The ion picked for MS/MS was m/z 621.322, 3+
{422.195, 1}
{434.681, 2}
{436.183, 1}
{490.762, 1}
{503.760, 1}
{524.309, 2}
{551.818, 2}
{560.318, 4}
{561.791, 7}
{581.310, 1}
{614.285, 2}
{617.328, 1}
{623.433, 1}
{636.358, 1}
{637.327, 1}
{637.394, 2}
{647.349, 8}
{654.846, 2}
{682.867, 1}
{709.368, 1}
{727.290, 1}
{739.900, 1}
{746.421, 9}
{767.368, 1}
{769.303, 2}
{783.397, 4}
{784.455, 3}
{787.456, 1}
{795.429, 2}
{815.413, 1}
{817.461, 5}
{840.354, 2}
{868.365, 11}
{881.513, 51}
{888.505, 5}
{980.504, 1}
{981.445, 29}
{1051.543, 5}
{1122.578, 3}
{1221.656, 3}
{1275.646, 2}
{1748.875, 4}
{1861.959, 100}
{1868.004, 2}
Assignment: LC[Carbamidomethyl]NDHEVLPFIK[hydroxyisobutyryl]YK
Match probability: 65%
Other contenders: LC[Carbamidomethyl]NDHEVLPFIKYK[hydroxyisobutyryl] (25%)
Too few site-determining ions to place the modification firmly.
Protein match: Heterogeneous nuclear ribonucleoprotein L-like (Hnrnpll, Q921F4) | Residues: 522-535 | Protein's organism: Mus musculus
Identified fragments (first sequence):
434.681  b7++
524.309  y3
637.394  y4
769.303  b6
784.455  y5
868.365  b7
881.513  y6
981.445  b8
1748.875  y13
1861.959  prec

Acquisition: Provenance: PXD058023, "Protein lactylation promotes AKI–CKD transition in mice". The sample was prepared from Mus musculus. Sample conditions: material: kidney. enzyme=trypsin. Acquisition instrument: timsTOF Pro. Note that fragments of known charge are reported as if singly charged.